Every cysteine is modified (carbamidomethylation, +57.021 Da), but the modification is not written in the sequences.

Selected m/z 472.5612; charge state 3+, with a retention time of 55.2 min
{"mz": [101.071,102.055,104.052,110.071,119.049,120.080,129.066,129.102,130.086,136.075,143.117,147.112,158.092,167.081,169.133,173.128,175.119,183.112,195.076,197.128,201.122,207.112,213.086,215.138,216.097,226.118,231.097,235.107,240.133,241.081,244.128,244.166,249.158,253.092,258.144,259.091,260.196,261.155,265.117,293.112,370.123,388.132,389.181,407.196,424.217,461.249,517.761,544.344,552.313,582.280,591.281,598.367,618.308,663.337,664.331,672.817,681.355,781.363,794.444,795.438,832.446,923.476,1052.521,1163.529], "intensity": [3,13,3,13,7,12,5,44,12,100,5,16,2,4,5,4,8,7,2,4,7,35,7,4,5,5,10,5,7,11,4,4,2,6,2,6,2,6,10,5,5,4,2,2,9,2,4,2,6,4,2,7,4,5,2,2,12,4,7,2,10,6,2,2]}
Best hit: AYEEEIEKYNK
Confidence in the match: 99%
Modifications: none
Elemental formula: C63H94N14O23
Calculated monoisotopic mass: 1414.6616 Da
Intensity explained: 69%
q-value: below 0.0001
Protein: oxoglutarate dehydrogenase (succinyl-transferring) (MEDL_47223, A0A8S3TLU8)
Protein positions: 308-318
Order not fixed by the main ion series: none
Identified fragments:
y1: 147.112
y2: 261.155
y3: 424.217
y4: 552.313
y5: 681.355
y6: 794.444
y7: 923.476
y8: 1052.521
y9(2+): 591.281
y10(2+): 672.817
b2: 235.107
y1-18: 129.102
y1-17: 130.086
y2-17: 244.128
y3-17: 407.196
y5-18: 663.337
y5-17: 664.331
y8-18(2+): 517.761
y9-18(2+): 582.280
a2: 207.112
internal-EE-28: 231.097
internal-EK-18: 240.133
internal-EE-18: 241.081
internal-EK: 258.144
internal-EE: 259.091
internal-YE-28: 265.117
internal-YE: 293.112
internal-EEE-18: 370.123
internal-EEE: 388.132
immonium E: 102.055
immonium Y: 136.075

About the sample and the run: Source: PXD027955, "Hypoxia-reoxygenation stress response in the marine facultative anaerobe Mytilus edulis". The sample under study is from Mytilus edulis. Peptides were generated by digestion with trypsin. Data were collected on Q Exactive.